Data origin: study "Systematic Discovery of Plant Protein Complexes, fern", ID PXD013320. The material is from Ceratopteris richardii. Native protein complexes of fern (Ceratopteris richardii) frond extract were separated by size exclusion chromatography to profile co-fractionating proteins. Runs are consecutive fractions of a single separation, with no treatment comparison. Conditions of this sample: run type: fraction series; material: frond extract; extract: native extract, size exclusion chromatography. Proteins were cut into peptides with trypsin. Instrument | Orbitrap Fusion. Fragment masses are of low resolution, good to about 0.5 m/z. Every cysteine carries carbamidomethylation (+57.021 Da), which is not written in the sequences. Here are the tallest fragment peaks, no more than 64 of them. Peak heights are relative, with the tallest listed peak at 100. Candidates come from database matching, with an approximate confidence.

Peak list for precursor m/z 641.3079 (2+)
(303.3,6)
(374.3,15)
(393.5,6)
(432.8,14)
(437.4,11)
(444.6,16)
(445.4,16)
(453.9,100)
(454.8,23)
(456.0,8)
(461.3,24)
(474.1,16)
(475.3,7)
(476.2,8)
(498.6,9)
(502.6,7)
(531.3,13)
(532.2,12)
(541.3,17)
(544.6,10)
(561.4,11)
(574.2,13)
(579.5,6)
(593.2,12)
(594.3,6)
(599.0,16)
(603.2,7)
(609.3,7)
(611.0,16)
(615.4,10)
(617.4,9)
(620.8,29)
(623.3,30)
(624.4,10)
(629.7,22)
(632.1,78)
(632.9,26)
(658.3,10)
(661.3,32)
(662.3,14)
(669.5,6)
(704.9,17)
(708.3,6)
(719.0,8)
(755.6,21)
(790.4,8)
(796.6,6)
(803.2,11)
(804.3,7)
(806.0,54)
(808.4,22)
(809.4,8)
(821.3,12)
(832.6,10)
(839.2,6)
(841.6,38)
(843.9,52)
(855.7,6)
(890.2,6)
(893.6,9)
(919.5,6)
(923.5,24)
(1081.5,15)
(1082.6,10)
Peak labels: [(632.1, "precursor-H2O++"), (661.3, "y6"), (923.5, "y8"), (461.3, "y4"), (808.4, "y7"), (541.3, "y10++"), (474.1, "b5"), (374.3, "y3"), (1081.5, "y10"), (662.3, "y6 M+1"), (574.2, "y5"), (821.3, "b8"), (1082.6, "y10 M+1"), (809.4, "y7 M+1"), (790.4, "y7-H2O"), (603.2, "b6-H2O"), (708.3, "b7"), (303.3, "y2")]
Peptide: AEGTDFSLSAQR, 0.99
Mass error: +1.2 ppm
Bond coverage: 8 of 11
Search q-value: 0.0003
Source protein: Amine oxidase (KP509_03G019200, A0A8T2V1Z6)
Location: 274-285
Neutral mass: 1280.601 Da
Order not fixed by the main ion series: A1-E2, G3-T4, Q11-R12